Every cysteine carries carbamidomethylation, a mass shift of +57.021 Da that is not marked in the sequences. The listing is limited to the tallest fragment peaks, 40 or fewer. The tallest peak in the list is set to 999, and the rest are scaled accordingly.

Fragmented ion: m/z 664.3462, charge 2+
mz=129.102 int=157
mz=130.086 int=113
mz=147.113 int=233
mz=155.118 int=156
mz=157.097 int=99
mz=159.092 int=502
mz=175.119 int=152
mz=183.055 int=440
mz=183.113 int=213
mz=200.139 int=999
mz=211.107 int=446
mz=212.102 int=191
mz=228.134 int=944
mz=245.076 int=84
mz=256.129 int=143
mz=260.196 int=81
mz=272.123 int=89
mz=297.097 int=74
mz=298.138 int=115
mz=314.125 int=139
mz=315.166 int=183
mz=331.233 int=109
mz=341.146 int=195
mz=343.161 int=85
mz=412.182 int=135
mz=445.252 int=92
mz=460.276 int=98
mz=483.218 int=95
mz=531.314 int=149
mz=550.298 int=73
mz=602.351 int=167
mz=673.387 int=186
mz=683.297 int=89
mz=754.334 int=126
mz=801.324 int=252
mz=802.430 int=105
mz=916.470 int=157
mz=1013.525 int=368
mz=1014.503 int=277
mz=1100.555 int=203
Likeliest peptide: NLSPNEAAAEAIK, 99%
PTMs: none; Chemical formula: C56H94N16O21; Monoisotopic mass: 1326.6779 Da; Mass error: -0.1 ppm; Matched intensity: 66%; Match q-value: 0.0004; Neutral mass: 1326.678 Da
Peak labels:
mz=129.102 int=157 = y1-H2O
mz=130.086 int=113 = y1-NH3
mz=147.113 int=233 = y1
mz=155.118 int=156 = ?
mz=157.097 int=99 = ?
mz=159.092 int=502 = ?
mz=175.119 int=152 = ?
mz=183.055 int=440 = ?
mz=183.113 int=213 = ?
mz=200.139 int=999 = a2
mz=211.107 int=446 = b2-NH3
mz=212.102 int=191 = internal-PN
mz=228.134 int=944 = b2
mz=245.076 int=84 = ?
mz=256.129 int=143 = ?
mz=260.196 int=81 = y2
mz=272.123 int=89 = internal-EAA
mz=297.097 int=74 = ?
mz=298.138 int=115 = b3-NH3
mz=314.125 int=139 = ?
mz=315.166 int=183 = b3
mz=331.233 int=109 = y3
mz=341.146 int=195 = internal-PNE
mz=343.161 int=85 = internal-EAAA
mz=412.182 int=135 = internal-PNEA
mz=445.252 int=92 = ?
mz=460.276 int=98 = y4
mz=483.218 int=95 = internal-PNEAA
mz=531.314 int=149 = y5
mz=550.298 int=73 = ?
mz=602.351 int=167 = y6
mz=673.387 int=186 = y7
mz=683.297 int=89 = ?
mz=754.334 int=126 = ?
mz=801.324 int=252 = ?
mz=802.430 int=105 = y8
mz=916.470 int=157 = y9
mz=1013.525 int=368 = y10
mz=1014.503 int=277 = ?
mz=1100.555 int=203 = y11

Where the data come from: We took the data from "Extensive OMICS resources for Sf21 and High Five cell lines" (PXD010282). Organisms in this study: Spodoptera frugiperda and Trichoplusia ni. Conditions of this sample: strain: Sf21; material: cells; extract: tryptic peptides, high pH reversed-phase prefractionated; method: MaxQuant Andromeda peak list, HCD FTMS. The enzyme used for digestion was trypsin. Multiply charged fragments may be listed at their singly charged m/z, since the data were charge-deconvoluted.